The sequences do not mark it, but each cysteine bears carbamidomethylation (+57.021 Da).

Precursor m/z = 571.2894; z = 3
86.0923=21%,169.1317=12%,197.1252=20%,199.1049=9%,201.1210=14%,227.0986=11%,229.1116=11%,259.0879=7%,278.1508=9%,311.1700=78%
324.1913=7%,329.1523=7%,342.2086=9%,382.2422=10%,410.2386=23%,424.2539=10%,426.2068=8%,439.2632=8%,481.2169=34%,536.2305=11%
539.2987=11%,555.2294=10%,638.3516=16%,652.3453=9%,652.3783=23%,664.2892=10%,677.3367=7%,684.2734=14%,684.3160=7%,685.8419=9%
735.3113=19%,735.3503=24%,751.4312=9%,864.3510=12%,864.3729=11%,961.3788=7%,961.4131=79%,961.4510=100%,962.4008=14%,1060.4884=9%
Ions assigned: 278.15 (y(2) +MK), 536.23 (y(4) +EE), 664.29 (y(5) +Q), 864.37 (y(7) +EA), 961.41 (y(8) +P), 481.22 (y(8) 2+), 1060.49 (y(9) +V), 685.84 (y(12) 2+ +PVN), 342.21 (b(3) +EVI), 439.26 (b(4) +P), 652.38 (b(6) +VN), 751.43 (b(7) +V), 324.19 (b(3)-H2O), 201.12 (a(2)), 311.17 (internal PVN), 410.24 (internal PVNV), 424.25 (internal IPVN)
Leading candidate: EVIPVNVPEAQEEMK - 0.99
Chemical formula: C74H122N18O26S | Monoisotopic mass: 1710.8498 Da | Precursor mass error: -2.0 ppm | Explained intensity: 49% | Backbone bonds with an ion: 8 of 14 | From protein: Bifunctional glutamate/proline--tRNA ligase (EPRS1, P07814) | Observed mass: 1710.846 Da | Stretches of unproven order: E1-I3, V5-N6, E9-A10, M14-K15

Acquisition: organism=Homo sapiens. The sample: strain: 201B7 induced pluripotent stem cell line (passage 32); material: cell lysate tryptic digest. Proteins were digested with trypsin. Instrument for these spectra: TripleTOF 5600.